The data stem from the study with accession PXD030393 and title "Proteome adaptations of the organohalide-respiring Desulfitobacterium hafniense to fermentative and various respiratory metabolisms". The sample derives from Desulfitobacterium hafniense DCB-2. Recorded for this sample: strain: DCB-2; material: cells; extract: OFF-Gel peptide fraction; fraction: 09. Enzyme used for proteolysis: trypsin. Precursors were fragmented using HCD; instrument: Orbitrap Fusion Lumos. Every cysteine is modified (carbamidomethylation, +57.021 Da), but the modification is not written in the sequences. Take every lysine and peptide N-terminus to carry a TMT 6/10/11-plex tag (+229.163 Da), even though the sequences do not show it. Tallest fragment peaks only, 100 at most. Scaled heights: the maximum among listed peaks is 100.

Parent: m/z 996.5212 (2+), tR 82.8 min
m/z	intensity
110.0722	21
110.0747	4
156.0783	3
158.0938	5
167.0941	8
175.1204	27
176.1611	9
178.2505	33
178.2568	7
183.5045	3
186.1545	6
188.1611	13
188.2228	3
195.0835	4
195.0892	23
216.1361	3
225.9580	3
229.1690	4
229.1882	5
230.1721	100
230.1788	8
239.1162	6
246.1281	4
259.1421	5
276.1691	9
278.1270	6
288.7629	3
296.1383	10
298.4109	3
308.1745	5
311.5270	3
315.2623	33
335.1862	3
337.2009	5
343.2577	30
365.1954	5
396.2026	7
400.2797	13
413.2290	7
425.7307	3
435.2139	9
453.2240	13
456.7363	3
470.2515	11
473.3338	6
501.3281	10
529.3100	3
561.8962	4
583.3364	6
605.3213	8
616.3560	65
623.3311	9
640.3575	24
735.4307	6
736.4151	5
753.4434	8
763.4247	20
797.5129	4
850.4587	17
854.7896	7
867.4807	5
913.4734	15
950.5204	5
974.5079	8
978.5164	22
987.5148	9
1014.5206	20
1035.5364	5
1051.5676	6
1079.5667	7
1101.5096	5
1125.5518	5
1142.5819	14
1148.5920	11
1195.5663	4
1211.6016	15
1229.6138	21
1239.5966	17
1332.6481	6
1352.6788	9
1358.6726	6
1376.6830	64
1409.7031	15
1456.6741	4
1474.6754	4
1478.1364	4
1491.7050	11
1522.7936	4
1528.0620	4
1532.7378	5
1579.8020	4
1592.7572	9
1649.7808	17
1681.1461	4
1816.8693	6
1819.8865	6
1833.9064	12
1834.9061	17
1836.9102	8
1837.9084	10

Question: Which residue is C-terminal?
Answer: Arginine (R).

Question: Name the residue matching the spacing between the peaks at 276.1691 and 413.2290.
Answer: The observed gap, 137.0599, agrees with the residue mass of histidine (H), 137.0589.

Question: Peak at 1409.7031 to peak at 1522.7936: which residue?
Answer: The spacing of 113.0905 matches leucine or isoleucine (L/I), whose residue mass is 113.0841.

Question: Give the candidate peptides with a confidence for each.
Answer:
- LGTDFSQTCIGIGHTR (prob. 99%)

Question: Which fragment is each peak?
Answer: [(175.1204, "y1+"), (276.1691, "y2+"), (413.2290, "y3+"), (470.2515, "y4+"), (583.3364, "y5+"), (640.3575, "y6+"), (753.4434, "y7+"), (913.4734, "y8+"), (1014.5206, "y9+"), (1142.5819, "y10+"), (1229.6138, "y11+"), (1376.6830, "y12+"), (1491.7050, "y13+"), (1592.7572, "y14+"), (1649.7808, "y15+"), (343.2577, "b1+"), (400.2797, "b2+"), (501.3281, "b3+"), (616.3560, "b4+"), (763.4247, "b5+"), (850.4587, "b6+"), (978.5164, "b7+"), (1079.5667, "b8+"), (1239.5966, "b9+"), (1352.6788, "b10+"), (1409.7031, "b11+"), (1522.7936, "b12+"), (1579.8020, "b13+"), (158.0938, "y1-NH3+"), (259.1421, "y2-NH3+"), (396.2026, "y3-NH3+"), (453.2240, "y4-NH3+"), (623.3311, "y6-NH3+"), (735.4307, "y7-H2O+"), (736.4151, "y7-NH3+"), (1125.5518, "y10-NH3+"), (1211.6016, "y11-H2O+"), (1358.6726, "y12-H2O+"), (1474.6754, "y13-NH3+"), (315.2623, "a1+"), (473.3338, "a3+"), (950.5204, "a7+"), (1051.5676, "a8+"), (987.5148, "precursor-H2O++"), (167.0941, "int(GH-CO)"), (195.0892, "int(GH)"), (239.1162, "int(HT)"), (278.1270, "int(GHT-H2O)"), (296.1383, "int(GHT)"), (308.1745, "int(IGH)"), (365.1954, "int(GIGH)"), (110.0722, "immonium H"), (230.1721, "cleaved tag")]